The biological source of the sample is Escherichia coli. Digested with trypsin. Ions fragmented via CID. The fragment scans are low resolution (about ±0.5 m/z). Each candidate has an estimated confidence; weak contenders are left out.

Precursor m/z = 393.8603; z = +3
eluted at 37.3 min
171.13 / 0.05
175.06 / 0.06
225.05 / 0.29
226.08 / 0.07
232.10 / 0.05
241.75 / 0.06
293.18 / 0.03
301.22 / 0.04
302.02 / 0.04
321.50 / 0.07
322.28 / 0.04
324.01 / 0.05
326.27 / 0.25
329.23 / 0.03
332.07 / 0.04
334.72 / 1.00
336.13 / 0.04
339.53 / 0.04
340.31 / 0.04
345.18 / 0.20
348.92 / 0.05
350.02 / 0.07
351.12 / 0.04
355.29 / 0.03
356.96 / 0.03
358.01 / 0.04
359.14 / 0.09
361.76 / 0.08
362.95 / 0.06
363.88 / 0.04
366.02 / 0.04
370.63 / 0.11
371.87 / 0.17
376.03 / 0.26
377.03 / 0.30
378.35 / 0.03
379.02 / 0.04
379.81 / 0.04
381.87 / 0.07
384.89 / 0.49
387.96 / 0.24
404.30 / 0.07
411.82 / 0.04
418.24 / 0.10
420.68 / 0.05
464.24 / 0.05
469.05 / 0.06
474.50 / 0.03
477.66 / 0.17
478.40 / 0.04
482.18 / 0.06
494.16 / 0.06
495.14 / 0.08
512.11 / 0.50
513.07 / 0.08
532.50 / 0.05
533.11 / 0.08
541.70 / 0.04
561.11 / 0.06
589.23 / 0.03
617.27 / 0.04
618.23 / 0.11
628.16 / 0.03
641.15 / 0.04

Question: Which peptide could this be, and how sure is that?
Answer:
- PQNGDWHIGR (prob. 99%)

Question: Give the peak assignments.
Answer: 334.72 y5^2+; 512.11 b5; 387.96 precursor-H2O^3+; 345.18 y3; 477.66 y8^2+; 418.24 b7^2+; 513.07 b5 isotope; 175.06 y1; 482.18 y4; 232.10 y2

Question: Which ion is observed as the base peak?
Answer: At m/z 334.72 the ion is y5^2+, which denotes the last 5 residues (WHIGR), charge 2+.

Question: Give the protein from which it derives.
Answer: Probable hypoxanthine oxidase XdhD (xdhD, Q8XD64), residues 639 to 648.

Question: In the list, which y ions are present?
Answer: y1, y2, y3, y4, y5 and y8.